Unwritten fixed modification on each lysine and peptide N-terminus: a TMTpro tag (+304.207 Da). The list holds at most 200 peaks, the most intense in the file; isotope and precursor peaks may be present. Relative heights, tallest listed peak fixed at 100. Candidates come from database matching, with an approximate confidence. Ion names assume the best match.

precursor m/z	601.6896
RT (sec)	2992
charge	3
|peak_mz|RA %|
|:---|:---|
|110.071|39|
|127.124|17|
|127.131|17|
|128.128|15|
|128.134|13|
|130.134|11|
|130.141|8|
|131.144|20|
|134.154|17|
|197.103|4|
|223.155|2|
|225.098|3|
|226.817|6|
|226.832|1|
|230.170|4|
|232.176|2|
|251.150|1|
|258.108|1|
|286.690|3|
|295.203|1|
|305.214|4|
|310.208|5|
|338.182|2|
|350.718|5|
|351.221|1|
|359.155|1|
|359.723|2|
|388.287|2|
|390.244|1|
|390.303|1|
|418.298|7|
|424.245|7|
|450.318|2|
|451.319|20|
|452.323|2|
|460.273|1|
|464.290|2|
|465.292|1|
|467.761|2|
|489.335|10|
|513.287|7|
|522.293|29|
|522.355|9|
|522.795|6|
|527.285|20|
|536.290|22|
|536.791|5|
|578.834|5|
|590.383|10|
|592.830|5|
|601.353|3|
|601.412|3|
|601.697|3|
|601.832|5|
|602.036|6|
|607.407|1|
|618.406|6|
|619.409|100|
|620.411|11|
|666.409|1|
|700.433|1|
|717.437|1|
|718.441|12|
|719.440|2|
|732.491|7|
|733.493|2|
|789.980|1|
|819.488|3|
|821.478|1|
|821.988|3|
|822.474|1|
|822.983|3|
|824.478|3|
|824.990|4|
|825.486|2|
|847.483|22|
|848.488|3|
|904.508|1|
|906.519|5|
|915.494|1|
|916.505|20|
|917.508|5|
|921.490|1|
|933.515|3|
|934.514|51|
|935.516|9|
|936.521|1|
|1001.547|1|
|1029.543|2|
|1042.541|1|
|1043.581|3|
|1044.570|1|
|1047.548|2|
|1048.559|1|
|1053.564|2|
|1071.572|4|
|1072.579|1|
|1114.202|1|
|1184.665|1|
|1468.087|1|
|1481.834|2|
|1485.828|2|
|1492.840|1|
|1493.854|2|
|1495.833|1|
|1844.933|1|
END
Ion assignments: 451.319 = y1 | 522.355 = y2 | 619.409 = y3 | 310.208 = y3++ | 732.491 = y4 | 418.298 = b1 | 489.335 = b2 | 590.383 = b3 | 718.441 = b4 | 847.483 = b5 | 934.514 = b6 | 1071.572 = b7 | 536.290 = b7++ | 1184.665 = b8 | 592.830 = b8++ | 700.433 = b4-H2O | 916.505 = b6-H2O | 1053.564 = b7-H2O | 527.285 = b7-H2O++ | 390.303 = a1 | 819.488 = a5 | 906.519 = a6 | 1043.581 = a7 | 197.103 = internal SH-CO | 223.155 = internal HI-CO | 225.098 = internal SH | 251.150 = internal HI | 258.108 = internal QQ[Deamidated] | 338.182 = internal SHI | 359.155 = internal TQQ[Deamidated] | 110.071 = H immonium | 305.214 = intact tag | 127.124 = tag reporter | 127.131 = tag reporter | 128.128 = tag reporter | 128.134 = tag reporter | 130.134 = tag reporter | 130.141 = tag reporter | 131.144 = tag reporter | 134.154 = tag reporter | 452.323 = y1 iso1 | 536.791 = b7++ iso1 | 620.411 = y3 iso1 | 719.440 = b4 iso1 | 733.493 = y4 iso1 | 848.488 = b5 iso1 | 917.508 = b6-H2O iso1 | 935.516 = b6 iso1 | 936.521 = b6 iso2 | 1072.579 = b7 iso1
Rank 1: LATQQ[Deamidated]SHIPAK (prob. 99%)
PTMs: deamidation on Q5 | Precursor mass error: -4.3 ppm | Cleavages seen: 10 of 10 | Neutral mass: 1802.047 Da | Stretches of unproven order: none

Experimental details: The sample was digested using trypsin. Instrument used: Orbitrap Fusion Lumos.